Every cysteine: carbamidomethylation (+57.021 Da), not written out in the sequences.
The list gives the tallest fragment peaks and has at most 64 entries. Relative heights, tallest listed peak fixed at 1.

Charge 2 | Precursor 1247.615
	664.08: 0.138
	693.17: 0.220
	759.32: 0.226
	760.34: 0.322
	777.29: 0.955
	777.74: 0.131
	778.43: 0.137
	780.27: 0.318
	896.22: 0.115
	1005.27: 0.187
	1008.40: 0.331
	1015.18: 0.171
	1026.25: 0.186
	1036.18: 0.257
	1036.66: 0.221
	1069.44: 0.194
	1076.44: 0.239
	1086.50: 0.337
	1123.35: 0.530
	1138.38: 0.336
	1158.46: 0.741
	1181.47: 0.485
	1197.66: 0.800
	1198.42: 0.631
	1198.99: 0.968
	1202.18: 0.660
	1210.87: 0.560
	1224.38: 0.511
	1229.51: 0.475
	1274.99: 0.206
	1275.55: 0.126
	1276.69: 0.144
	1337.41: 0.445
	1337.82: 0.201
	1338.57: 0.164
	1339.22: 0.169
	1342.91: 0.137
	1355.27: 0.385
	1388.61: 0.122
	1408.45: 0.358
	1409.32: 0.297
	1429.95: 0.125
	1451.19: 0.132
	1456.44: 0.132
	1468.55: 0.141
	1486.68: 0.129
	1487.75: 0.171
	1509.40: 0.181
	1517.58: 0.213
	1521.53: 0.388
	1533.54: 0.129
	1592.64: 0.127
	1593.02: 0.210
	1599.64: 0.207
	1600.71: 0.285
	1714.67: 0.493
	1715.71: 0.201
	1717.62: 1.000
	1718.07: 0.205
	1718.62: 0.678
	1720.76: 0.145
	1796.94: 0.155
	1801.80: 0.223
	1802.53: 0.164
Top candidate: EASYVNIPVIALTDLDSPSEFVD (prob. 0.99)
Modified residues: none | Elemental formula: C112H172N24O40 | Monoisotopic mass: 2493.2163 Da | Backbone bonds with an ion: 11 of 22 | Termini: one end was not made by the enzyme | Order not fixed by the main ion series: E1-N6, P8-V9, P18-D23
Annotated peaks: [(693.17, "y6"), (780.27, "y7"), (1008.40, "y9"), (1123.35, "y10"), (1224.38, "y11"), (1337.41, "y12"), (1408.45, "y13"), (1521.53, "y14"), (1717.62, "y16"), (664.08, "b6"), (777.29, "b7"), (1086.50, "b10"), (1486.68, "b14"), (1599.64, "b15"), (1714.67, "b16"), (1801.80, "b17"), (759.32, "b7-H2O"), (760.34, "b7-NH3"), (1069.44, "b10-NH3"), (1468.55, "b14-H2O"), (1409.32, "y13 M+1"), (1715.71, "b16 M+1")]

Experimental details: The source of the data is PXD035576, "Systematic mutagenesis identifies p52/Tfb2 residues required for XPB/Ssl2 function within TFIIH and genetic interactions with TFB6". Sample organism: Saccharomyces cerevisiae. Sample details: material: Rad3-protein A immunoprecipitate (TFIIH) from whole-cell extract; medium: CSM minus leucine; extract: IgG pull-down, TEV elution, trypsin digest. The sample was digested using trypsin. The experiment used Orbitrap Eclipse as its mass spectrometer. Fragment masses are of low resolution, good to about 0.5 m/z.